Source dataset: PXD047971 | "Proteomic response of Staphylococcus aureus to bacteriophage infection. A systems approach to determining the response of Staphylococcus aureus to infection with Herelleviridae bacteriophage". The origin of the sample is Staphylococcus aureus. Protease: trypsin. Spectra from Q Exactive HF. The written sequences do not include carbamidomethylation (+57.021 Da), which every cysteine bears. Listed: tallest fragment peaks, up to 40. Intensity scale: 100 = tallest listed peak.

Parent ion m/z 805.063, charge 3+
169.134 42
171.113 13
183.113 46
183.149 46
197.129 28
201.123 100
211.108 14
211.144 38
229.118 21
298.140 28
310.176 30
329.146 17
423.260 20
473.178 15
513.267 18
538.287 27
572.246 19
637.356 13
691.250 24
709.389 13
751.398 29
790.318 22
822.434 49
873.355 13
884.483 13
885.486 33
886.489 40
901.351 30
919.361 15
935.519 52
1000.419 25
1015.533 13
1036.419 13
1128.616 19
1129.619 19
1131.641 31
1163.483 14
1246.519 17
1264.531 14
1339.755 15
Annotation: {"y2": 310.176, "y3": 423.260, "y4": 538.287, "y5": 637.356, "y6": 751.398, "y7": 822.434, "y8": 935.519, "y10": 1131.641, "b2": 229.118, "b8": 919.361, "b2-H2O": 211.108, "b3-H2O": 298.140, "b8-H2O": 901.351, "b9-H2O": 1000.419, "b10-H2O": 1163.483, "b11-H2O": 1264.531, "a2": 201.123, "internal PV-CO": 169.134, "internal PV": 197.129, "internal NVD": 329.146, "internal GYDH": 473.178}
Peptide call: EVSMGYDHVYTPVLANVDLYK (almost certain)
Modifications: none | Elemental formula: C110H165N25O34S | Monoisotopic mass: 2412.1671 Da | Intensity explained: 59% | Bonds covered: 10 of 20 | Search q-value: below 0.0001 | From protein: Threonine--tRNA ligase (thrS, P67584) | Measured neutral mass: 2412.167 Da | Order not fixed by the main ion series: E1-V2, S3-H8, V9-T11, P12-V13, Y20-K21